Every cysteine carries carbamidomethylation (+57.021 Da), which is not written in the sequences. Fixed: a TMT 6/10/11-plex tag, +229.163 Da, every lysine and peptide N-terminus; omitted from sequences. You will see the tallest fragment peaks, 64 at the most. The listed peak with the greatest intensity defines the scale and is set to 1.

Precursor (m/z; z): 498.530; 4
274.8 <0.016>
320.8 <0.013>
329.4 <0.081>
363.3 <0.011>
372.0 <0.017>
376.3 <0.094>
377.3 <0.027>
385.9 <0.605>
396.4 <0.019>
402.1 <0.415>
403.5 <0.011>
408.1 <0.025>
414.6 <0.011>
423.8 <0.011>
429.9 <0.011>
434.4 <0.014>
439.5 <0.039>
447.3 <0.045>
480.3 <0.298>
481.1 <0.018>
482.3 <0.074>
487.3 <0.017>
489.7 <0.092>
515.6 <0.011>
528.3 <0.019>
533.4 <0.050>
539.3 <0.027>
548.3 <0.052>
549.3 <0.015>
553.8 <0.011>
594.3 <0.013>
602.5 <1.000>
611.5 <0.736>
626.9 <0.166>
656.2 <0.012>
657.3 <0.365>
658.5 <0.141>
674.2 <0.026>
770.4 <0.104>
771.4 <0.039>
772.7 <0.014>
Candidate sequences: {"LANELPDWFQTAK": "confident, 99%"}
PTMs: only the fixed ones
Elemental formula: C87[13C]8H145N19[15N]2O25
Calculated monoisotopic mass: 1990.0930 Da
Matched intensity: 66%
Bond coverage: 5 of 12
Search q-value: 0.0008
Protein match: Tight junction protein 2 (TJP2, Q9UDY2)
Location: 747-759
Taxon: Homo sapiens
Precursor neutral mass: 1990.091 Da
Stretches of unproven order: L1-E4, P6-Q10
Ion assignments:
  376.3 y1
  447.3 y2
  548.3 y3
  611.5 y8(2+)
  657.3 b4
  329.4 b4(2+)
  770.4 b5
  385.9 b5(2+)
  602.5 y8-18(2+)
  377.3 y1 M+1
  549.3 y3 M+1
  771.4 b5 M+1

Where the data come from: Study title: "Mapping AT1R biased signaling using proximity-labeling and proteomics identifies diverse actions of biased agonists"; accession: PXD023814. Derived from Homo sapiens. Conditions of this sample: material: cells (streptavidin-enriched proximity-labeled proteins); genotype: doxycycline-inducible AT1R-APEX overexpression; extract: biotin-streptavidin enrichment; method: TMT multiplexed labeling, Orbitrap. Proteolysis: trypsin. Fragmentation was carried out by CID. MS2 resolution: low (0.5 m/z tolerance).